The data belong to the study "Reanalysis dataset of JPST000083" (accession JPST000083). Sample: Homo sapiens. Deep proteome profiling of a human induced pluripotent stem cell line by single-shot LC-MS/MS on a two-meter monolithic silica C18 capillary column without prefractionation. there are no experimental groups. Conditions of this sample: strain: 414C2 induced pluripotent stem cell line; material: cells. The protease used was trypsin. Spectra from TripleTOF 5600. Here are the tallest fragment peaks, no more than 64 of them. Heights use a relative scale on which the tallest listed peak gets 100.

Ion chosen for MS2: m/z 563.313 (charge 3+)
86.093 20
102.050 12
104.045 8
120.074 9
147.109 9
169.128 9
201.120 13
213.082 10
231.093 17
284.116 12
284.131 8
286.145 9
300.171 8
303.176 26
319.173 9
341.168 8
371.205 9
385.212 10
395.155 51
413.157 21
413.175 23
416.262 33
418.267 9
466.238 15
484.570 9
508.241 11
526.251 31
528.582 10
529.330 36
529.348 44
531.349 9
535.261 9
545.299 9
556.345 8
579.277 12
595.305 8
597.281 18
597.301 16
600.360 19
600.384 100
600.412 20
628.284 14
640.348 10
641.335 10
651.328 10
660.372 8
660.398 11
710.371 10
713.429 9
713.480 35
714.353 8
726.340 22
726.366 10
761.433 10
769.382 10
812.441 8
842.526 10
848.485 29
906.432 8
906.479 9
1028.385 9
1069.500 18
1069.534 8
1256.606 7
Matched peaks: 418.267 y4; 531.349 y5; 660.398 y6; 761.433 y7; 848.485 y8; 300.171 b2; 371.205 b3; 640.348 b6; 769.382 b7; 201.120 y4-17^2+
Best hit: IWAPTAEASTELTGLK
Assignment confidence: 90%
Mods: none | Elemental formula: C76H122N18O25 | Calculated mass: 1686.8829 Da | Protein's organism: Homo sapiens